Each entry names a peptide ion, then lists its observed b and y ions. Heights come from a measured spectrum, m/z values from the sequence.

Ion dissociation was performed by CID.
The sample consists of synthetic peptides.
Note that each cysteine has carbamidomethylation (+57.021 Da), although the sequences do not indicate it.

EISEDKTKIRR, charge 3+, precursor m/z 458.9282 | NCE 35
```
* [175.119, 70] (y1)
* [222.656, 20] (y3 2+)
* [243.134, 30] (b2)
* [286.703, 20] (y4 2+)
* [337.227, 50] (y5 2+)
* [401.275, 480] (y6 2+)
* [444.304, 30] (y3)
* [459.209, 100] (b4)
* [523.309, 100] (y8 2+)
* [566.825, 999] (y9 2+)
* [574.235, 20] (b5)
* [600.833, 60] (b10 2+)
* [623.367, 20] (y10 2+)
```

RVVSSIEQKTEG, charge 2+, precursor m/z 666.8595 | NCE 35
```
* [256.177, 20] (b2)
* [306.130, 100] (y3)
* [355.245, 120] (b3)
* [386.222, 30] (b7 2+)
* [434.225, 160] (y4)
* [442.277, 60] (b4)
* [450.251, 10] (b8 2+)
* [514.298, 110] (b9 2+)
* [529.309, 90] (b5)
* [539.275, 20] (y10 2+)
* [562.283, 170] (y5)
* [564.822, 999] (b10 2+)
* [588.809, 10] (y11 2+)
* [629.344, 689] (b11 2+)
* [642.393, 450] (b6)
* [691.326, 80] (y6)
* [771.436, 909] (b7)
* [804.410, 30] (y7)
* [891.442, 30] (y8)
* [899.495, 949] (b8)
* [978.474, 50] (y9)
* [1027.589, 739] (b9)
* [1077.542, 20] (y10)
* [1128.637, 10] (b10)
* [1176.611, 20] (y11)
```

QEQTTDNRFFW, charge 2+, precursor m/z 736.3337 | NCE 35
```
* [258.108, 62] (b2)
* [352.166, 281] (y2)
* [385.193, 31] (y5 2+)
* [386.167, 62] (b3)
* [487.215, 62] (b4)
* [499.234, 62] (y3)
* [543.754, 94] (y8 2+)
* [560.755, 187] (b9 2+)
* [588.262, 94] (b5)
* [607.783, 156] (y9 2+)
* [634.289, 999] (b10 2+)
* [655.335, 156] (y4)
* [672.304, 94] (y10 2+)
* [703.289, 281] (b6)
* [769.378, 343] (y5)
* [817.332, 31] (b7)
* [884.405, 312] (y6)
* [973.433, 125] (b8)
* [985.453, 250] (y7)
* [1086.500, 250] (y8)
* [1120.502, 219] (b9)
* [1214.559, 125] (y9)
* [1267.570, 125] (b10)
```